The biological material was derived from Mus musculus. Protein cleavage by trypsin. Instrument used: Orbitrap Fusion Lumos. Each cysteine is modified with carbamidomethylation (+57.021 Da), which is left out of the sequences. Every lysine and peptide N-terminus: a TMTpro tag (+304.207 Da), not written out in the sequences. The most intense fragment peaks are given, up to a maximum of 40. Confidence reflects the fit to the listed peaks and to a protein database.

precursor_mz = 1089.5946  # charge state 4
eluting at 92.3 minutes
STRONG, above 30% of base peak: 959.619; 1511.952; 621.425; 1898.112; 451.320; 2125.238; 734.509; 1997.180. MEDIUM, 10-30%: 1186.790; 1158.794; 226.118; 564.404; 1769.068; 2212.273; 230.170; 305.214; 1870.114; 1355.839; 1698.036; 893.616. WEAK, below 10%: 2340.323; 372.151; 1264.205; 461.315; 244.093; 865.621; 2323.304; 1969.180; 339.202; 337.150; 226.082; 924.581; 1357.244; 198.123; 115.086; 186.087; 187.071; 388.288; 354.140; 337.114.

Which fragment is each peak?
y1 +K 451.320, y2 +L 564.404, y3 +G 621.425, y4 +L 734.509, y6 +PQ 959.619, b1 +R 461.315, b2 +K 893.616, b5 +PPV 1186.790, b8 +PLD 1511.952, b9 +W 1698.036, b10 +A 1769.068, b11 +E 1898.112, b12 +V 1997.180, b13 +Q 2125.238, b14 +S 2212.273, b15 +Q 2340.323, b15-NH3 2323.304, a2 865.621, a5 1158.794, a11 1870.114, a12 1969.180, internal QG 186.087, internal GE 187.071, internal PQ-CO 198.123, internal PQ 226.118, internal DQ 244.093, internal PQL 339.202, internal DQQ 372.151, cleaved tag 305.214

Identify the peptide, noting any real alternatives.
1. RKPPVPLDWAEVQSQGEANADQQNEPQLGLK (almost certain, 99%)

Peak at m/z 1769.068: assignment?
Ion: b10. m/z: 1769.068. Corresponds to the first 10 residues (RKPPVPLDWA), charge 1+.

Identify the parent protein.
SUMO-activating enzyme subunit 2 (Uba2, Q9Z1F9), residues 276 to 306.